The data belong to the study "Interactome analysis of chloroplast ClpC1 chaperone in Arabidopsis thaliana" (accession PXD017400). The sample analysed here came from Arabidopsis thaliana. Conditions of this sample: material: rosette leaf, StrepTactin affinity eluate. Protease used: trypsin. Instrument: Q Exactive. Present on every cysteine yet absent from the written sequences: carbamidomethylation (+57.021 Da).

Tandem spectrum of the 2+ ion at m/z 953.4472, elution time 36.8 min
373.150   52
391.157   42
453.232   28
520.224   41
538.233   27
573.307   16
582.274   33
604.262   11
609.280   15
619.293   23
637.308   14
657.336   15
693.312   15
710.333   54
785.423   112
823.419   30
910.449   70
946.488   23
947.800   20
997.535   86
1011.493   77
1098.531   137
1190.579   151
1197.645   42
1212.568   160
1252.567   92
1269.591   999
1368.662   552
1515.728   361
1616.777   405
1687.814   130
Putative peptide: M(+15.99)AATFVGNSTSIQEMFR [75%] or MASTFVGNSTSIQEMFR [25%]
Different peptides fit this precursor.
Annotation, taking the likeliest candidate:
373.150: b4-H2O
453.232: y3
520.224: b5-H2O
538.233: b5
573.307: b6-CH4SO
582.274: y4
619.293: b6-H2O
637.308: b6
693.312: y5-NH3
710.333: y5
823.419: y6
910.449: y7
1011.493: y8
1098.531: y9
1212.568: y10
1252.567: y11-NH3
1269.591: y11
1368.662: y12
1515.728: y13
1616.777: y14
1687.814: y15